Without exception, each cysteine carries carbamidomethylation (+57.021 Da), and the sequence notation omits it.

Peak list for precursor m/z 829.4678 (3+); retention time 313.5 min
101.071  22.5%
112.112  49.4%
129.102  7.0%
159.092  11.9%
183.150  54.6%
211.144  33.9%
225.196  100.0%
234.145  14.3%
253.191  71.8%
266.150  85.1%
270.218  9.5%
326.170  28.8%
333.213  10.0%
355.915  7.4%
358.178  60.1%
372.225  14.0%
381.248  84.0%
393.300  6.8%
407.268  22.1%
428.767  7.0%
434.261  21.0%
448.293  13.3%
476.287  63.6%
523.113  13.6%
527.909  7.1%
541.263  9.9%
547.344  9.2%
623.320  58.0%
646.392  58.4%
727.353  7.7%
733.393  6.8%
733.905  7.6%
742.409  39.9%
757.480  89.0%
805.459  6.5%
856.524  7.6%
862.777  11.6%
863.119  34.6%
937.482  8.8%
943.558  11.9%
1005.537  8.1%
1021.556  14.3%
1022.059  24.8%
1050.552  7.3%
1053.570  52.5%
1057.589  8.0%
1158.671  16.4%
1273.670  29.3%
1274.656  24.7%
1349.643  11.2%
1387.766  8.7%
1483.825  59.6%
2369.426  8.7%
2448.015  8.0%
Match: (ac)-LLQPPAPIMPLDTNWPLLTVSK
Reliability: 0.90
Chemical formula: C117H188N26O31S | Precursor mass error: +6.5 ppm | Matched intensity: 35% | Cleavages seen: 8 of 21 | From protein: Coatomer subunit alpha (COPA, P53621) | Protein positions: 794-815 | Neutral mass: 2485.382 Da
Matched peaks: y2 (234.145); y3 (333.213); y4 (434.261); y5 (547.344); y7 (757.480); y8 (943.558); y11 (1273.670); y13 (1483.825); y13++ (742.409); y1-H2O (129.102); b4-H2O (476.287); internal PPA (266.150); internal PLD (326.170); internal PLDTN (541.263); imm. Q (101.071); imm. W (159.092)

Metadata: The origin of the sample is Homo sapiens. Experimental condition: fraction: 05. The proteins had been digested by trypsin. The method of fragmentation was HCD.